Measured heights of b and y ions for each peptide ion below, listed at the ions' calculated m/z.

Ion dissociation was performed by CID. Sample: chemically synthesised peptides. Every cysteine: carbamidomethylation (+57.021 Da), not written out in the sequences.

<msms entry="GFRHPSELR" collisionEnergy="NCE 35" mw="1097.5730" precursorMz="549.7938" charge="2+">
<ms2>
  <ion moz="175.119" relInt="105" annotation="y1"/>
  <ion moz="205.097" relInt="12" annotation="b2"/>
  <ion moz="288.203" relInt="847" annotation="y2"/>
  <ion moz="298.159" relInt="12" annotation="b5 2+"/>
  <ion moz="301.169" relInt="14" annotation="y5 2+"/>
  <ion moz="361.198" relInt="233" annotation="b3"/>
  <ion moz="406.196" relInt="46" annotation="b7 2+"/>
  <ion moz="417.246" relInt="13" annotation="y3"/>
  <ion moz="447.749" relInt="43" annotation="y7 2+"/>
  <ion moz="462.738" relInt="70" annotation="b8 2+"/>
  <ion moz="498.257" relInt="120" annotation="b4"/>
  <ion moz="504.278" relInt="64" annotation="y4"/>
  <ion moz="521.283" relInt="710" annotation="y8 2+"/>
  <ion moz="595.310" relInt="14" annotation="b5"/>
  <ion moz="601.330" relInt="280" annotation="y5"/>
  <ion moz="682.342" relInt="27" annotation="b6"/>
  <ion moz="738.389" relInt="431" annotation="y6"/>
  <ion moz="811.385" relInt="1000" annotation="b7"/>
  <ion moz="894.490" relInt="6" annotation="y7"/>
  <ion moz="924.469" relInt="170" annotation="b8"/>
</ms2>
</msms>

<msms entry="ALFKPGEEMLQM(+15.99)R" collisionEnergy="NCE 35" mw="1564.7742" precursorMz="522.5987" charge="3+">
<ms2>
  <ion moz="175.119" relInt="6" annotation="y1"/>
  <ion moz="185.128" relInt="64" annotation="b2"/>
  <ion moz="225.610" relInt="7" annotation="y3 2+"/>
  <ion moz="279.176" relInt="1" annotation="b5 2+"/>
  <ion moz="282.152" relInt="32" annotation="y4 2+"/>
  <ion moz="322.154" relInt="34" annotation="y2"/>
  <ion moz="332.197" relInt="11" annotation="b3"/>
  <ion moz="347.672" relInt="44" annotation="y5 2+"/>
  <ion moz="372.208" relInt="5" annotation="b7 2+"/>
  <ion moz="412.194" relInt="19" annotation="y6 2+"/>
  <ion moz="436.729" relInt="25" annotation="b8 2+"/>
  <ion moz="450.213" relInt="172" annotation="y3"/>
  <ion moz="460.292" relInt="15" annotation="b4"/>
  <ion moz="476.715" relInt="6" annotation="y7 2+"/>
  <ion moz="502.250" relInt="64" annotation="b9 2+"/>
  <ion moz="505.226" relInt="11" annotation="y8 2+"/>
  <ion moz="553.752" relInt="32" annotation="y9 2+"/>
  <ion moz="557.345" relInt="1" annotation="b5"/>
  <ion moz="558.792" relInt="99" annotation="b10 2+"/>
  <ion moz="563.297" relInt="92" annotation="y4"/>
  <ion moz="614.366" relInt="3" annotation="b6"/>
  <ion moz="617.800" relInt="52" annotation="y10 2+"/>
  <ion moz="622.821" relInt="33" annotation="b11 2+"/>
  <ion moz="691.334" relInt="1000" annotation="y11 2+"/>
  <ion moz="694.337" relInt="34" annotation="y5"/>
  <ion moz="696.339" relInt="18" annotation="b12 2+"/>
  <ion moz="743.409" relInt="13" annotation="b7"/>
  <ion moz="747.876" relInt="6" annotation="y12 2+"/>
  <ion moz="823.380" relInt="5" annotation="y6"/>
  <ion moz="872.451" relInt="64" annotation="b8"/>
  <ion moz="1003.492" relInt="45" annotation="b9"/>
  <ion moz="1009.444" relInt="1" annotation="y8"/>
  <ion moz="1106.497" relInt="3" annotation="y9"/>
  <ion moz="1116.576" relInt="7" annotation="b10"/>
</ms2>
</msms>

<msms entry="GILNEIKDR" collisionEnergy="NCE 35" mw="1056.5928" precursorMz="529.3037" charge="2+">
<ms2>
  <ion moz="171.113" relInt="48" annotation="b2"/>
  <ion moz="175.119" relInt="121" annotation="y1"/>
  <ion moz="266.166" relInt="8" annotation="y4 2+"/>
  <ion moz="284.197" relInt="49" annotation="b3"/>
  <ion moz="290.146" relInt="107" annotation="y2"/>
  <ion moz="330.687" relInt="9" annotation="y5 2+"/>
  <ion moz="387.709" relInt="228" annotation="y6 2+"/>
  <ion moz="398.240" relInt="24" annotation="b4"/>
  <ion moz="418.241" relInt="204" annotation="y3"/>
  <ion moz="442.248" relInt="7" annotation="b8 2+"/>
  <ion moz="444.251" relInt="1000" annotation="y7 2+"/>
  <ion moz="500.793" relInt="101" annotation="y8 2+"/>
  <ion moz="531.325" relInt="7" annotation="y4"/>
  <ion moz="640.366" relInt="23" annotation="b6"/>
  <ion moz="660.367" relInt="226" annotation="y5"/>
  <ion moz="768.461" relInt="10" annotation="b7"/>
  <ion moz="774.410" relInt="459" annotation="y6"/>
  <ion moz="883.488" relInt="176" annotation="b8"/>
  <ion moz="887.495" relInt="248" annotation="y7"/>
  <ion moz="1000.579" relInt="1" annotation="y8"/>
</ms2>
</msms>

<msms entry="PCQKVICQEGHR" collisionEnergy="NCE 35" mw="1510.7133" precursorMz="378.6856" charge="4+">
<ms2>
  <ion moz="156.593" relInt="61" annotation="y2 2+"/>
  <ion moz="175.119" relInt="236" annotation="y1"/>
  <ion moz="185.103" relInt="385" annotation="y3 2+"/>
  <ion moz="209.438" relInt="16" annotation="y5 3+"/>
  <ion moz="258.091" relInt="137" annotation="b2"/>
  <ion moz="307.160" relInt="205" annotation="b5 2+"/>
  <ion moz="312.178" relInt="180" annotation="y2"/>
  <ion moz="333.499" relInt="59" annotation="y8 3+"/>
  <ion moz="363.702" relInt="380" annotation="b6 2+"/>
  <ion moz="369.199" relInt="1000" annotation="y3"/>
  <ion moz="376.198" relInt="4" annotation="y9 3+"/>
  <ion moz="386.149" relInt="116" annotation="b3"/>
  <ion moz="393.669" relInt="383" annotation="y6 2+"/>
  <ion moz="443.717" relInt="83" annotation="b7 2+"/>
  <ion moz="446.541" relInt="154" annotation="b11 3+"/>
  <ion moz="450.211" relInt="650" annotation="y7 2+"/>
  <ion moz="472.227" relInt="541" annotation="y11 3+"/>
  <ion moz="498.242" relInt="221" annotation="y4"/>
  <ion moz="499.745" relInt="303" annotation="y8 2+"/>
  <ion moz="507.747" relInt="158" annotation="b8 2+"/>
  <ion moz="514.244" relInt="190" annotation="b4"/>
  <ion moz="563.793" relInt="97" annotation="y9 2+"/>
  <ion moz="572.268" relInt="131" annotation="b9 2+"/>
  <ion moz="613.313" relInt="43" annotation="b5"/>
  <ion moz="626.300" relInt="86" annotation="y5"/>
  <ion moz="669.308" relInt="14" annotation="b11 2+"/>
  <ion moz="707.838" relInt="1" annotation="y11 2+"/>
  <ion moz="726.397" relInt="28" annotation="b6"/>
  <ion moz="786.331" relInt="29" annotation="y6"/>
  <ion moz="886.427" relInt="6" annotation="b7"/>
  <ion moz="899.415" relInt="1" annotation="y7"/>
  <ion moz="1014.486" relInt="1" annotation="b8"/>
</ms2>
</msms>

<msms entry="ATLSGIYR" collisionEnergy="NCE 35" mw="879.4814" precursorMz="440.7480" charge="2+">
<ms2>
  <ion moz="173.092" relInt="288" annotation="b2"/>
  <ion moz="175.119" relInt="35" annotation="y1"/>
  <ion moz="286.176" relInt="47" annotation="b3"/>
  <ion moz="298.164" relInt="2" annotation="y5 2+"/>
  <ion moz="338.182" relInt="153" annotation="y2"/>
  <ion moz="354.706" relInt="567" annotation="y6 2+"/>
  <ion moz="373.208" relInt="316" annotation="b4"/>
  <ion moz="405.229" relInt="89" annotation="y7 2+"/>
  <ion moz="430.230" relInt="39" annotation="b5"/>
  <ion moz="451.266" relInt="87" annotation="y3"/>
  <ion moz="508.288" relInt="634" annotation="y4"/>
  <ion moz="543.314" relInt="85" annotation="b6"/>
  <ion moz="595.320" relInt="911" annotation="y5"/>
  <ion moz="706.377" relInt="35" annotation="b7"/>
  <ion moz="708.404" relInt="1000" annotation="y6"/>
  <ion moz="809.452" relInt="15" annotation="y7"/>
</ms2>
</msms>

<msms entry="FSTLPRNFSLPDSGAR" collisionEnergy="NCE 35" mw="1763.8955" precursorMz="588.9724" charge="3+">
<ms2>
  <ion moz="175.119" relInt="4" annotation="y1"/>
  <ion moz="195.608" relInt="1" annotation="y4 2+"/>
  <ion moz="235.108" relInt="42" annotation="b2"/>
  <ion moz="246.156" relInt="3" annotation="y2"/>
  <ion moz="301.648" relInt="439" annotation="y6 2+"/>
  <ion moz="303.178" relInt="11" annotation="y3"/>
  <ion moz="336.155" relInt="21" annotation="b3"/>
  <ion moz="358.190" relInt="76" annotation="y7 2+"/>
  <ion moz="390.210" relInt="178" annotation="y4"/>
  <ion moz="408.722" relInt="7" annotation="b7 2+"/>
  <ion moz="449.239" relInt="71" annotation="b4"/>
  <ion moz="475.241" relInt="8" annotation="y9 2+"/>
  <ion moz="482.256" relInt="36" annotation="b8 2+"/>
  <ion moz="505.237" relInt="606" annotation="y5"/>
  <ion moz="525.772" relInt="75" annotation="b9 2+"/>
  <ion moz="532.262" relInt="13" annotation="y10 2+"/>
  <ion moz="546.292" relInt="16" annotation="b5"/>
  <ion moz="582.314" relInt="123" annotation="b10 2+"/>
  <ion moz="602.289" relInt="1000" annotation="y6"/>
  <ion moz="610.313" relInt="12" annotation="y11 2+"/>
  <ion moz="630.840" relInt="22" annotation="b11 2+"/>
  <ion moz="658.839" relInt="873" annotation="y12 2+"/>
  <ion moz="688.354" relInt="24" annotation="b12 2+"/>
  <ion moz="702.393" relInt="9" annotation="b6"/>
  <ion moz="715.373" relInt="212" annotation="y7"/>
  <ion moz="715.381" relInt="212" annotation="y13 2+"/>
  <ion moz="731.870" relInt="12" annotation="b13 2+"/>
  <ion moz="765.905" relInt="682" annotation="y14 2+"/>
  <ion moz="795.899" relInt="3" annotation="b15 2+"/>
  <ion moz="802.405" relInt="54" annotation="y8"/>
  <ion moz="809.421" relInt="113" annotation="y15 2+"/>
  <ion moz="816.436" relInt="11" annotation="b7"/>
  <ion moz="949.474" relInt="6" annotation="y9"/>
  <ion moz="963.505" relInt="15" annotation="b8"/>
  <ion moz="1050.537" relInt="40" annotation="b9"/>
  <ion moz="1163.621" relInt="169" annotation="b10"/>
</ms2>
</msms>